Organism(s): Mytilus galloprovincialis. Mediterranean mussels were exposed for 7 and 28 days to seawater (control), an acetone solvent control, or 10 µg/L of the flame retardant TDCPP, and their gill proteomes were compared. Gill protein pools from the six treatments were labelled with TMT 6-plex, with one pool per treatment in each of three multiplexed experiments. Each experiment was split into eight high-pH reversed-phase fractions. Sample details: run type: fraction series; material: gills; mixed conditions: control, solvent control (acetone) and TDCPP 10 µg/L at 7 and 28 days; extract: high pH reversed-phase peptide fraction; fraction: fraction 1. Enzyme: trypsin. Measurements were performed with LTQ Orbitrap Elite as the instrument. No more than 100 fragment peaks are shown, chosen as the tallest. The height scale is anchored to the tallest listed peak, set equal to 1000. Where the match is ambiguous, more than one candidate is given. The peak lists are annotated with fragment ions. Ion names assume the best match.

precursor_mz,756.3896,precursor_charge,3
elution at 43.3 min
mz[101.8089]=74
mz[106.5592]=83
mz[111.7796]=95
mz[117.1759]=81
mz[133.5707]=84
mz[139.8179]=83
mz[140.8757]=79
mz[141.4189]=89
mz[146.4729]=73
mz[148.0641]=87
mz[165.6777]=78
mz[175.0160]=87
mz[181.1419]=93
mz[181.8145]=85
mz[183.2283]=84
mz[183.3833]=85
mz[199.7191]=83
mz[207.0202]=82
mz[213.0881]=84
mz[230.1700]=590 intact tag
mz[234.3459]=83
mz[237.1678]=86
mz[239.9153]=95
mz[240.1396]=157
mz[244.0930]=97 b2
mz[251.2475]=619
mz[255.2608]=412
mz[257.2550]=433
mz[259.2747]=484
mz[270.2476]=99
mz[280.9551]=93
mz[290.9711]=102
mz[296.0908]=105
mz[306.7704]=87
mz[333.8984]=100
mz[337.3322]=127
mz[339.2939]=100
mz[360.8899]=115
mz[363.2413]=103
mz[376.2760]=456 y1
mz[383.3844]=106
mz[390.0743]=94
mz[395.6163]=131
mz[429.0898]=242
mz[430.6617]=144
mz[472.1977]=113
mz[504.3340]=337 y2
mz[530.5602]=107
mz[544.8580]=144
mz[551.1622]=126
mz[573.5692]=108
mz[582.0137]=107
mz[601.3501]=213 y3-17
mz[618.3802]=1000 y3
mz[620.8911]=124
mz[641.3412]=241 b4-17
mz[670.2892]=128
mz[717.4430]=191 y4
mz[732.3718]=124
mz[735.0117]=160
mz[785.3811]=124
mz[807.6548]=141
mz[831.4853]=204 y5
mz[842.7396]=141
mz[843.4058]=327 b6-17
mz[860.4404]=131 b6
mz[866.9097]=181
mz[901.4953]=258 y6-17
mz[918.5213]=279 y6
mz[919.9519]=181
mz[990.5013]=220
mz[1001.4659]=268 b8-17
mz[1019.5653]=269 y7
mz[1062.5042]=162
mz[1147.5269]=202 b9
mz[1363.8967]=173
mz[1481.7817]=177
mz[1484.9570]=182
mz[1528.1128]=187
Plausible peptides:
1) QDGK[+229.1629]SDGTETTSNVNQK[+229.1629] [high]
Modifications: a TMT 6/10/11-plex tag on K4 and a TMT 6/10/11-plex tag on K17
Molecular formula: C86[13C]8H157N25[15N]2O37
Calculated monoisotopic mass: 2266.1443 Da
Precursor error: +1.2 ppm
Share of listed intensity explained: 36%
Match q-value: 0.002
Protein match: Prolyl endopeptidase (MGAL_10B066831, A0A8B6BMG3)
Residues: 192-208
Organism: Mytilus galloprovincialis
Precursor neutral mass: 2266.147 Da
Order not fixed by the main ion series: Q1-D2, G3-D6, G7-E9